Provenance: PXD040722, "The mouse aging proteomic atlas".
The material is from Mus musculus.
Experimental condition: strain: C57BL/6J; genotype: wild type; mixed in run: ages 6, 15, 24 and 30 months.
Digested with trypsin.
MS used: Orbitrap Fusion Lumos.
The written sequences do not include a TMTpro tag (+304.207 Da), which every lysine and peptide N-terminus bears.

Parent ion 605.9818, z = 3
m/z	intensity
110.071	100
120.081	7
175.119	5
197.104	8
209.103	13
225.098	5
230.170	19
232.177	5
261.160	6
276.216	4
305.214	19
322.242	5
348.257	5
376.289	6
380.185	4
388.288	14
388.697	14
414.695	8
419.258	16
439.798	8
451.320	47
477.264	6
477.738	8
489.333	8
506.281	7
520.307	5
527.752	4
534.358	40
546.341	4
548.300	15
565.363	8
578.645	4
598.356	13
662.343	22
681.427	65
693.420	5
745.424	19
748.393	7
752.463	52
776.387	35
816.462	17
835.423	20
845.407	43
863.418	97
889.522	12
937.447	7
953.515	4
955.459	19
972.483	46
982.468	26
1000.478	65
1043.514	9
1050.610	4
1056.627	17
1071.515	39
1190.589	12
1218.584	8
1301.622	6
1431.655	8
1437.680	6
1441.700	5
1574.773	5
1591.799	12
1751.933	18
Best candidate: NENNSHAFM[Oxidation]K, 99%
Molecular formula: C65[13C]14H124N18[15N]4O24S; Matched intensity: 79%; Bond coverage: 9 of 9; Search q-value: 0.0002; Taxon: Mus musculus
Explained peaks:
110.071 → Imm-H
120.081 → Imm-F
197.104 → int(SH-CO)
209.103 → int(HA)
225.098 → int(SH)
305.214 → tag ion
419.258 → b1+
451.320 → y1+
477.264 → y5++
520.307 → a2+
527.752 → b7-NH3++
534.358 → y2-CH4SO+
548.300 → b2+
598.356 → y2+
662.343 → b3+
681.427 → y3-CH4SO+
745.424 → y3+
748.393 → a4+
752.463 → y4-CH4SO+
776.387 → b4+
816.462 → y4+
835.423 → a5+
845.407 → b5-H2O+
863.418 → b5+
889.522 → y5-CH4SO+
953.515 → y5+
972.483 → a6+
982.468 → b6-H2O+
1000.478 → b6+
1043.514 → a7+
1071.515 → b7+
1190.589 → a8+
1218.584 → b8+
1301.622 → b9-CH4SO+